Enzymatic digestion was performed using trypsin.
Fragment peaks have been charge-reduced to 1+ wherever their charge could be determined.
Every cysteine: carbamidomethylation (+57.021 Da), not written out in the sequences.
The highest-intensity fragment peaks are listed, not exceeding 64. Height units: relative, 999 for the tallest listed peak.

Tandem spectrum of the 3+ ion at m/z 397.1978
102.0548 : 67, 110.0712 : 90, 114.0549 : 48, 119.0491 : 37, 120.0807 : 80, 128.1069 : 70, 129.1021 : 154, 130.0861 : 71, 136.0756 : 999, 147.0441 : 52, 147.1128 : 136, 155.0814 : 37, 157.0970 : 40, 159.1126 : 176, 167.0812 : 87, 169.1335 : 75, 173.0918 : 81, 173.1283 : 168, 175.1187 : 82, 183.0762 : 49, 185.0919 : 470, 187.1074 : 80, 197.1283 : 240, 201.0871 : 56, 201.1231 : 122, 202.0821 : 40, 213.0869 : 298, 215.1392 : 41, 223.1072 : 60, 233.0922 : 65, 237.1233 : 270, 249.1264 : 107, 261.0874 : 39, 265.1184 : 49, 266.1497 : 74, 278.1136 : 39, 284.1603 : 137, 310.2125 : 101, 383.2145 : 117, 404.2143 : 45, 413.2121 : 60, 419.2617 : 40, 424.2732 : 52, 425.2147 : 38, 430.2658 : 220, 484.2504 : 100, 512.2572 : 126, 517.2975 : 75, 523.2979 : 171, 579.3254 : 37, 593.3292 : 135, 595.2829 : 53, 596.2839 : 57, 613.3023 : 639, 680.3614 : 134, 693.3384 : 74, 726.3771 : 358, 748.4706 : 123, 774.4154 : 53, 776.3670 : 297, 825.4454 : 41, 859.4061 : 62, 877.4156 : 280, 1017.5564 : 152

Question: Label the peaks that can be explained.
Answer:
- 147.11: y1 +K
- 413.21: y3 +HE
- 484.25: y4 +A
- 726.38: y6 +LE
- 825.45: y7 +V
- 278.11: b2 +YN
- 129.10: y1-H2O
- 130.09: y1-NH3
- 595.28: y5-H2O
- 261.09: b2-NH3
- 102.05: E immonium
- 110.07: H immonium
- 136.08: Y immonium

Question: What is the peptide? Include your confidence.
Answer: YNSVLEAHEK
ID confidence: confident

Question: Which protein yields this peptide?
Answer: Structural maintenance of chromosomes protein (LOC104247532, A0A1U7YCM6, Nicotiana sylvestris), residues 257 to 266; the same sequence is also encoded elsewhere (other genes: 2).

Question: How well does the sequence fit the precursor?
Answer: The mass error is -5.0 ppm, as the calculated m/z is 397.1998.